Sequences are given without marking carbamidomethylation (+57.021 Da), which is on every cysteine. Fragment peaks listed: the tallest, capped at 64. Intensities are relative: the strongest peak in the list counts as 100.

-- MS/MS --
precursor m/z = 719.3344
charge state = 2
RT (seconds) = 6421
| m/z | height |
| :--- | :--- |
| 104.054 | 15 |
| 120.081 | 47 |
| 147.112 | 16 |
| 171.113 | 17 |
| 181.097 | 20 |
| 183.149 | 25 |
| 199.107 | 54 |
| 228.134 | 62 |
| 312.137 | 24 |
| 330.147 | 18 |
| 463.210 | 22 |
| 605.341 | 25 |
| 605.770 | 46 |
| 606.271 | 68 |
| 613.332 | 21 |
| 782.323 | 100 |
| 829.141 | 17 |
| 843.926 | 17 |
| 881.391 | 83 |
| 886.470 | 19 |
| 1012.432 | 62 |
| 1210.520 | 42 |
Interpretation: LNPTMVGFDQCR
How sure: 90%
Also possible: none
Explained intensity: 78%
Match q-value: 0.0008
Protein match: Heat shock protein belonging to the HSP70 family (HSP70_1, B8BQL0)
Neutral mass: 1436.654 Da
Order not fixed by the main ion series: L1-N2, P3-T4, G7-D9, Q10-R12
Fragment ions: y3 = 463.21, y6 = 782.32, y7 = 881.39, y8 = 1012.43, y10^2 = 605.77, b2 = 228.13, int PT-CO = 171.11, int PT-H2O = 181.10, int PT = 199.11, int PTM-H2O = 312.14, int PTM = 330.15, imm. M = 104.05, imm. F = 120.08, y10^2 13C = 606.27

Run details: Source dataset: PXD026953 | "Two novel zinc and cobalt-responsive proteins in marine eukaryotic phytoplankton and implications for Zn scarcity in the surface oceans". Experimental condition: organism: Thalassiosira pseudonana; strain: CCMP1335; material: whole cells; treatment: zinc added (no cobalt); time: log phase; medium: EDTA-buffered trace metal seawater medium. Digested with trypsin. Recorded on Q Exactive.